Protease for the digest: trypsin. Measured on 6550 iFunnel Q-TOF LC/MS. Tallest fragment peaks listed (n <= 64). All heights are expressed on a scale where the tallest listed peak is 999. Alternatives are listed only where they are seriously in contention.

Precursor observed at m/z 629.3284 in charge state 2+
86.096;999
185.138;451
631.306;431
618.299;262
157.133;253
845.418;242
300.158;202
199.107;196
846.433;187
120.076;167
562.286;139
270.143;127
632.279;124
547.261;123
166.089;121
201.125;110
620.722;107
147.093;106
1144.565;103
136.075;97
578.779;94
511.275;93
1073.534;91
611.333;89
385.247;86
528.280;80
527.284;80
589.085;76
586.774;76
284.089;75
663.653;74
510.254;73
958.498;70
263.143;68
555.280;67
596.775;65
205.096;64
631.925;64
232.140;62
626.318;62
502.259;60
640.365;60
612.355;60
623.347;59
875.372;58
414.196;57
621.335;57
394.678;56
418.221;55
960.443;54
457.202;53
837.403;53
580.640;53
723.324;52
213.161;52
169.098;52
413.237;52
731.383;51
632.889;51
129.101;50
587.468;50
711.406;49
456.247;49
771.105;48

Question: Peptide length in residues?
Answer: Number of residues: 11.

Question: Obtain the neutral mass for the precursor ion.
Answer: By the relation M = (m/z − 1.00728) × 2, M is 1256.642 Da.

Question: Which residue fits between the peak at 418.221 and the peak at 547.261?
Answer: Measured gap 129.040 versus residue mass 129.043: a match to glutamate (E).

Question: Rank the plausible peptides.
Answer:
#1 IADINLAEWGR (prob. 0.99)

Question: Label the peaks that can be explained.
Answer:
| m/z | ion |
|---|---|
| 232.140 | y2 |
| 418.221 | y3 |
| 547.261 | y4 |
| 618.299 | y5 |
| 731.383 | y6 |
| 845.418 | y7 |
| 958.498 | y8 |
| 1073.534 | y9 |
| 1144.565 | y10 |
| 300.158 | b3 |
| 413.237 | b4 |
| 527.284 | b5 |
| 640.365 | b6 |
| 711.406 | b7 |
| 510.254 | b5-NH3 |
| 623.347 | b6-NH3 |
| 157.133 | a2 |
| 414.196 | ADIN internal |
| 456.247 | DINL internal |
| 86.096 | L/I immonium |

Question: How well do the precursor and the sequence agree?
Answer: The calculated m/z comes out at 629.3329, for an error of -7.2 ppm.

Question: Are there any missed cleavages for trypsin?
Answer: No.

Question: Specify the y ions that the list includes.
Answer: y2, y3, y4, y5, y6, y7, y8, y9 and y10.

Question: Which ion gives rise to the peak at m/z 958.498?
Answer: m/z 958.498 = y8; the last 8 residues (INLAEWGR), charge 1+.